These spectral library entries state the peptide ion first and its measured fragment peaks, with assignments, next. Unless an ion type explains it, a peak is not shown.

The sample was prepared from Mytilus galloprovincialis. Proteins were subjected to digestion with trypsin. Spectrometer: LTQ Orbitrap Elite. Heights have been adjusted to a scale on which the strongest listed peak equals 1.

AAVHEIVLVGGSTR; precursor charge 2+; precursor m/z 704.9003
[
110.070:1.00 <imm. H>
115.086:0.06 <a2>
143.081:0.08 <b2>
158.093:0.06 <y1-NH3>
175.119:0.14 <y1>
185.165:0.08 <internal IV-CO>
209.140:0.07 <internal VH-CO>
213.160:0.14 <internal IV>
215.139:0.04 <internal EI-CO>
237.134:0.08 <internal VH>
239.114:0.15 <internal HE-CO>
243.134:0.12 <internal EI>
249.098:0.07 <internal HE-H2O>
259.141:0.06 <y2-NH3>
267.109:0.27 <internal HE>
308.172:0.04 <internal AVH>
326.243:0.03 <internal IVL>
342.201:0.08 <internal EIV>
351.214:0.13 <a4>
362.183:0.09 <internal HEI-H2O>
366.177:0.09 <internal VHE>
379.208:0.17 <b4>
380.193:0.10 <internal HEI>
403.194:0.04 <y4-NH3>
420.220:0.03 <y4>
460.217:0.03 <y5-NH3>
477.242:0.10 <y5>
508.252:0.15 <b5>
576.309:0.11 <y6>
621.334:0.03 <b6>
689.393:0.22 <y7>
788.462:0.40 <y8>
901.546:0.48 <y9>
1012.581:0.06 <y10-H2O>
1030.588:0.67 <y10>
1167.642:0.14 <y11>
]
Match confidence: 0.99